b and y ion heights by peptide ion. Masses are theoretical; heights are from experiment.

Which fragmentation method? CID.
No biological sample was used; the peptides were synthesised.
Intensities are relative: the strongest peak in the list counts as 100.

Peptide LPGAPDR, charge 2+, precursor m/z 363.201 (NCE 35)
175.119   3.3 y1
211.144   7.5 b2
229.622   0.1 y4++
258.132   0.1 y5++
268.166   0.8 b3
290.146   0.1 y2
306.659   100.0 y6++
339.203   5.2 b4
387.199   11.8 y3
436.255   0.1 b5
458.236   1.7 y4
515.257   31.2 y5
551.282   2.3 b6
612.310   6.7 y6

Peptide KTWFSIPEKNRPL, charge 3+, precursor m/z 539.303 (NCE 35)
193.132   0.1 y3++
229.155   1.3 y2
230.150   1.1 b2
250.153   0.1 y4++
282.152   0.1 b4++
314.200   1.8 y5++
378.722   0.3 y6++
382.211   0.2 b6++
385.256   0.9 y3
416.229   0.4 b3
427.248   26.9 y7++
483.790   1.1 y8++
499.299   7.6 y4
527.306   4.2 y9++
559.306   0.2 b9++
563.298   0.8 b4
600.840   10.7 y10++
616.327   0.8 b10++
627.394   5.5 y5
650.330   2.6 b5
693.880   44.8 y11++
694.378   44.8 b11++
742.904   0.7 b12++
744.404   100.0 y12++
756.436   2.4 y6
763.414   7.6 b6
853.489   16.3 y7
860.466   0.1 b7
966.573   0.5 y8
989.509   1.1 b8
1053.605   1.2 y9
1117.604   0.1 b9
1200.674   0.5 y10
1386.753   0.1 y11

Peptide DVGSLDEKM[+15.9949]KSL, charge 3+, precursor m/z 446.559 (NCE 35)
132.102   0.3 y1
174.118   0.1 y3++
215.103   28.3 b2
219.134   0.6 y2
247.636   0.1 y4++
272.124   0.9 b3
311.683   0.6 y5++
347.229   0.4 y3
359.156   1.1 b4
433.718   1.4 y7++
472.240   0.3 b5
490.260   4.6 y8++
494.264   0.5 y4
533.776   5.2 y9++
562.287   100.0 y10++
587.267   1.9 b6
603.787   2.1 b11++
611.821   0.6 y11++
622.359   0.2 y5
716.310   0.1 b7
751.402   0.2 y6
844.405   0.1 b8
866.429   0.1 y7
979.513   0.1 y8
991.440   0.1 b9
1119.535   0.1 b10

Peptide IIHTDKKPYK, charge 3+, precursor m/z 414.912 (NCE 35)
147.113   1.3 y1
155.592   0.2 y2++
182.621   0.2 b3++
204.118   0.8 y3++
227.175   13.3 b2
268.166   3.7 y4++
290.658   0.7 b5++
310.176   0.9 y2
332.213   100.0 y5++
364.234   8.7 b3
389.727   8.9 y6++
407.229   20.4 y3
418.753   0.6 b7++
440.250   7.0 y7++
465.282   2.6 b4
467.279   15.1 b8++
508.780   76.9 y8++
535.324   8.0 y4
548.811   5.3 b9++
565.322   27.1 y9++
580.309   60.0 b5
663.419   1.7 y5
708.404   1.9 b6
778.446   1.1 y6
836.499   0.5 b7
879.493   1.4 y7

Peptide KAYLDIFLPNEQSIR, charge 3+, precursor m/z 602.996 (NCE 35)
175.119   0.4 y1
200.139   0.1 b2
252.150   0.1 y4++
288.203   0.9 y2
316.672   0.2 y5++
352.703   0.2 b6++
363.203   0.2 b3
373.693   0.2 y6++
375.235   3.4 y3
422.220   100.0 y7++
426.237   7.2 b7++
476.287   1.0 b4
478.762   7.8 y8++
482.779   23.2 b8++
503.294   3.8 y4
531.305   1.6 b9++
552.296   3.2 y9++
588.327   1.8 b10++
591.314   2.5 b5
608.838   0.1 y10++
632.336   3.3 y5
652.848   3.7 b11++
666.351   0.6 y11++
704.398   7.6 b6
716.877   3.6 b12++
722.893   0.1 y12++
746.379   3.3 y6
760.393   1.6 b13++
804.425   0.6 y13++
816.935   2.2 b14++
839.944   0.5 y14++
843.432   47.1 y7
851.466   30.3 b7
956.516   2.1 y8
964.550   32.8 b8
1061.603   0.1 b9
1103.584   0.2 y9
1175.646   0.2 b10
1304.688   0.1 b11

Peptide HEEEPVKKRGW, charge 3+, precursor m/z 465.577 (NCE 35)
205.097   1.2 y1
262.119   1.5 y2
263.101   0.7 b4++
267.109   20.8 b2
273.661   2.1 y4++
311.627   2.7 b5++
337.708   19.9 y5++
361.161   0.6 b6++
387.243   4.8 y6++
396.151   8.5 b3
418.220   11.6 y3
435.769   100.0 y7++
489.256   2.7 b8++
500.290   13.6 y8++
525.194   62.0 b4
546.315   47.4 y4
564.812   41.7 y9++
567.307   2.0 b9++
622.247   7.3 b5
629.333   66.2 y10++
674.410   35.8 y5
721.315   17.8 b6
773.478   3.7 y6
849.410   1.5 b7
870.531   3.1 y7
977.505   0.1 b8
999.573   0.2 y8

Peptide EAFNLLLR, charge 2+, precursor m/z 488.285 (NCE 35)
175.119   31.7 y1
201.087   5.2 b2
288.203   84.7 y2
314.711   1.0 y5++
348.155   1.6 b3
388.245   21.4 y6++
401.287   100.0 y3
423.763   0.3 y7++
462.198   2.5 b4
514.371   28.0 y4
575.282   4.1 b5
628.414   19.6 y5
688.366   3.9 b6
775.482   14.3 y6
801.451   3.4 b7
846.520   0.5 y7